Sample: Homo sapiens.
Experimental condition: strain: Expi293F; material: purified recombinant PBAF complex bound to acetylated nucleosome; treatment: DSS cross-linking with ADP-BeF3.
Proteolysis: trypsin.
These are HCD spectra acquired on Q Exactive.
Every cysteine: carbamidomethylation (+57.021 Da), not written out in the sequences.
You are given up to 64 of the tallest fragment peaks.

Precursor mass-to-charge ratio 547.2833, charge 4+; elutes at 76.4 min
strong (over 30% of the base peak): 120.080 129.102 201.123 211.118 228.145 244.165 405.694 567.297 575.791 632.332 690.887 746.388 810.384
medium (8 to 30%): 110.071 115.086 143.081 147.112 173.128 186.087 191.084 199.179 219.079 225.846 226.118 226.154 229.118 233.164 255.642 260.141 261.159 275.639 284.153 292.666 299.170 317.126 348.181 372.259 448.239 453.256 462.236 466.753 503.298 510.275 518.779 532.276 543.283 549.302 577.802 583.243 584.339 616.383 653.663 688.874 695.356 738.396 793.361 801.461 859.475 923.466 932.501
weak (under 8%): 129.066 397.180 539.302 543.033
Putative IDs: {"ARPQGGQDILSMMGQLMKPK": "almost certain"}
Modified residues: none
Formula: C92H160N28O27S3
Calculated monoisotopic mass: 2185.1170 Da
Matched intensity: 80%
Bond coverage: 16 of 19
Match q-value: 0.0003
Protein: RuvB-like 1 (RUVBL1, Q9Y265)
Precursor neutral mass: 2185.104 Da
Peptide ends: one end was not made by the enzyme
Residues the ladder does not order: A1-R2, P3-Q4, G14-Q15
Peak annotations:
y11^2: 632.332
b8: 810.384
y10^2: 575.791
b2-NH3: 211.118
y13^2: 746.388
y1-H2O: 129.102
y2: 244.165
b2: 228.145
internal-LS: 201.123
b6: 567.297
b8^2: 405.694
b9^2: 462.236
y7: 801.461
internal-QG: 186.087
b7^2: 348.181
b4: 453.256
y8: 932.501
internal-SM-CO: 191.084
b6^2: 284.153
internal-GQL: 299.170
b5: 510.275
b9: 923.466
y9^2: 532.276
b7: 695.356
y3: 372.259
internal-SM: 219.079
y12^2: 688.874
internal-MGQ: 317.126
internal-PQGGQD: 583.243
internal-PQ: 226.118
b5^2: 255.642
y2-H2O: 226.154
b8-NH3: 793.361
b10^2: 518.779
y4: 503.298
y8^2: 466.753
y5: 616.383
internal-MK: 260.141
internal-DI: 229.118
precursor-NH3^4+i: 543.283
internal-LS-CO: 173.128
y1: 147.112
b6-NH3^2: 275.639
y18^3: 653.663
precursor-NH3^4: 543.033
b8-NH3^2: 397.180
a6: 539.302